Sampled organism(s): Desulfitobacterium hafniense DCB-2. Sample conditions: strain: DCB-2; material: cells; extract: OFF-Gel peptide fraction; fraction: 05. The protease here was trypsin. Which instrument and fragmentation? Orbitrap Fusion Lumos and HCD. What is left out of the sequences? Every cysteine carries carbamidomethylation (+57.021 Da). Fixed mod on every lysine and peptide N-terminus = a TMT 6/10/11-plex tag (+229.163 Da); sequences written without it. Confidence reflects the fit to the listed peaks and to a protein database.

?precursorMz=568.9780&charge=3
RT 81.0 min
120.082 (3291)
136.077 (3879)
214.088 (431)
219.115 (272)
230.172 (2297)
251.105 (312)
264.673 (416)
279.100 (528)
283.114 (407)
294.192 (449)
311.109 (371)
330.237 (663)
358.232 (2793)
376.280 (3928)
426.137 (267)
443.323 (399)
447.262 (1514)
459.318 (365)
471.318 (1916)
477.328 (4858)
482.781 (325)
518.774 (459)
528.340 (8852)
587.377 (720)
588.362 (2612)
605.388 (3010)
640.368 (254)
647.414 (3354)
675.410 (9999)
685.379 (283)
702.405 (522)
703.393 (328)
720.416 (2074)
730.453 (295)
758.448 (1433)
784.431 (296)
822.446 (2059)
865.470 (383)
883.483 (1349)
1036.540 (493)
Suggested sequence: QLGFM[+15.9949]YDQTK - firm
Modified residues: oxidation on M5
Chemical formula: C71[13C]8H123N15[15N]2O22S
Error: +9.6 ppm
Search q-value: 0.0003
Organism: Desulfitobacterium hafniense
Order taken from the database: none
Interpreted peaks: 120.082 = imm. F | 136.077 = imm. Y | 230.172 = intact tag | 251.105 = int YD-CO | 279.100 = int YD | 283.114 = int M[+15.9949]Y-CO | 294.192 = y3-H2O++ | 311.109 = int M[+15.9949]Y | 330.237 = a1 | 358.232 = b1 | 376.280 = y1 | 426.137 = int M[+15.9949]YD | 443.323 = a2 | 459.318 = y2-H2O | 471.318 = b2 | 477.328 = y2 | 528.340 = b3 | 587.377 = y3-H2O | 588.362 = y3-NH3 | 605.388 = y3 | 647.414 = a4 | 675.410 = b4 | 702.405 = y4-H2O | 703.393 = y4-NH3 | 720.416 = y4 | 758.448 = b5-CH4SO | 822.446 = b5 | 865.470 = y5-H2O | 883.483 = y5 | 1036.540 = b7-CH4SO